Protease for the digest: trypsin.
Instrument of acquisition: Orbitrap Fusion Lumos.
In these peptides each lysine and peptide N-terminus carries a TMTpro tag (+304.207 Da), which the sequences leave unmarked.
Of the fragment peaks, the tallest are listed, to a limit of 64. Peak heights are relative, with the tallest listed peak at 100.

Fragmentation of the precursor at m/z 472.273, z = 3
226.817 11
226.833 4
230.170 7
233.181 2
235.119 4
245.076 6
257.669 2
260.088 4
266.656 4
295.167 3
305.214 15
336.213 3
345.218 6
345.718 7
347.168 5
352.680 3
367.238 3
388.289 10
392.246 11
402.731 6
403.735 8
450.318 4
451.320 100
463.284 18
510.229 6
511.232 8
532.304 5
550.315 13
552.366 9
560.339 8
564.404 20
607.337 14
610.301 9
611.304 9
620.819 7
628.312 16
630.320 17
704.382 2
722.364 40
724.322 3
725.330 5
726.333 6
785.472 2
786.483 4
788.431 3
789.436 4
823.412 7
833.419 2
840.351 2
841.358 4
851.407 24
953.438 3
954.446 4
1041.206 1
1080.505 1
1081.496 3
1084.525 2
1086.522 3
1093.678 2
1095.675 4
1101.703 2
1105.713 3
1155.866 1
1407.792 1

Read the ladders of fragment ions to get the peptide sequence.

Precursor m/z 472.273, charge 3+, neutral mass 1413.797 Da.

In the b series, reading runs from the N-terminus and begins at a proton (1.007):
b1 392.246: +391.239 = S with the terminal +304.21
b2 463.284: +71.038 = A
b3 550.315: +87.031 = S
b4 607.337: +57.022 = G
b5 722.364: +115.027 = D
b6 851.407: +129.043 = E
Subtract the last b ion from the whole peptide (MH+, less water): 545.39 = tentatively K(+304.21) + L/I, order unknown

Reading, N- to C-terminus: SASGDE{545.39} (unresolved stretches are given as masses).

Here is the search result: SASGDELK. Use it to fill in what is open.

545.39 Da is LK[TMTpro], whose residues add up to 545.386.
Whole peptide: calculated 1413.796 Da, measured 1413.797.

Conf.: 99%
Peak identities: 245.076 [int DE], 260.088 [int SGD], 305.214 [tag ion], 392.246 [b1], 451.320 [y1], 463.284 [b2], 532.304 [b3-H2O], 550.315 [b3], 564.404 [y2], 607.337 [b4], 722.364 [b5], 823.412 [a6], 851.407 [b6]